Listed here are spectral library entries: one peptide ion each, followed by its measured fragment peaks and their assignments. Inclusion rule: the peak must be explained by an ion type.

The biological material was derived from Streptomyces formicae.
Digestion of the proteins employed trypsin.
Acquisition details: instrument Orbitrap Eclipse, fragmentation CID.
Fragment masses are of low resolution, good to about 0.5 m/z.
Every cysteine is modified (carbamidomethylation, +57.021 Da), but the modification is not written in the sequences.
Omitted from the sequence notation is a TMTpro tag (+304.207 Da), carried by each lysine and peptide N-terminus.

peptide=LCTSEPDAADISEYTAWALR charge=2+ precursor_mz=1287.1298
  418.3 <127> b1
  578.4 <147> b2
  766.4 <219> b4
  867.4 <176> a5
  877.4 <277> b5-18
  880.4 <155> y7
  895.4 <999> b5
  896.5 <446> b5+i
  1096.5 <270> y9
  1107.5 <716> b7
  1108.6 <503> b7+i
  1178.6 <158> b8
  1209.6 <732> y10
  1249.6 <260> b9
  1324.7 <180> y11
  1364.6 <489> b10
  1365.7 <409> b10+i
  1466.7 <717> y13
  1477.7 <178> b11
  1478.6 <152> b11+i
  1678.8 <823> y15
Assignment confidence: 99%

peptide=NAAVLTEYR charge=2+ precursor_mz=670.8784
  321.2 <126> y2-17
  338.2 <726> y2
  419.2 <130> b1
  561.4 <175> b3
  660.4 <354> b4
  661.8 <323> p-18(2+)
  681.3 <74> y5
  773.5 <227> b5
  780.4 <103> y6
  851.5 <139> y7
  874.5 <169> b6
  922.5 <139> y8
  985.6 <166> b7-18
  1003.6 <999> b7
  1004.5 <70> b7+i
  1166.6 <147> b8
Assignment confidence: 99%

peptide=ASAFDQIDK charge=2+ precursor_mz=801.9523
  376.2 <196> b1
  451.3 <990> y1
  463.3 <148> b2
  534.3 <193> b3
  566.4 <373> y2
  679.4 <200> y3
  681.4 <224> b4
  790.5 <236> y4-17
  792.8 <172> p-18(2+)
  796.5 <149> b5
  807.5 <129> y4
  922.5 <244> y5
  924.4 <130> b6
  1037.5 <299> b7
  1069.5 <229> y6
  1140.6 <218> y7
  1152.6 <999> b8
  1227.7 <402> y8
  1228.6 <75> y8+i
Assignment confidence: 99%

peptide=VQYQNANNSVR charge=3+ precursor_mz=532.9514
  361.3 <107> y3
  404.2 <381> b1
  451.5 <824> y8(2+)
  469.3 <429> b5(2+)
  475.2 <172> y4
  504.8 <999> b6(2+)
  515.3 <455> b2-17
  527.1 <155> p-18(3+)
  589.3 <491> y5
  590.3 <124> y5+i
  618.8 <105> b8(2+)
  660.4 <274> y6
  695.3 <189> b3
  702.9 <121> b10-18(2+)
  774.4 <597> y7
  823.4 <119> b4
Assignment confidence: 99%

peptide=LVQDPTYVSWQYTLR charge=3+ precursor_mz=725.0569
  479.8 <241> b6(2+)
  552.4 <999> y4
  561.3 <139> b7(2+)
  601.9 <116> b8-18(2+)
  610.9 <403> b8(2+)
  645.4 <200> b3
  654.4 <261> b9(2+)
  680.4 <207> y5
  681.4 <97> y5+i
  698.5 <130> y11-18(2+)
  707.3 <233> y11(2+)
  760.5 <237> b4
  866.5 <222> y6
  867.5 <86> y6+i
  892.9 <137> b12(2+)
  940.5 <131> b6-18
  943.5 <192> b13(2+)
  953.5 <593> y7
  954.5 <211> y7+i
  958.5 <392> b6
  959.6 <102> b6+i
  1052.5 <307> y8
  1053.5 <89> y8+i
  1121.6 <123> b7
  1220.7 <103> b8
Assignment confidence: 99%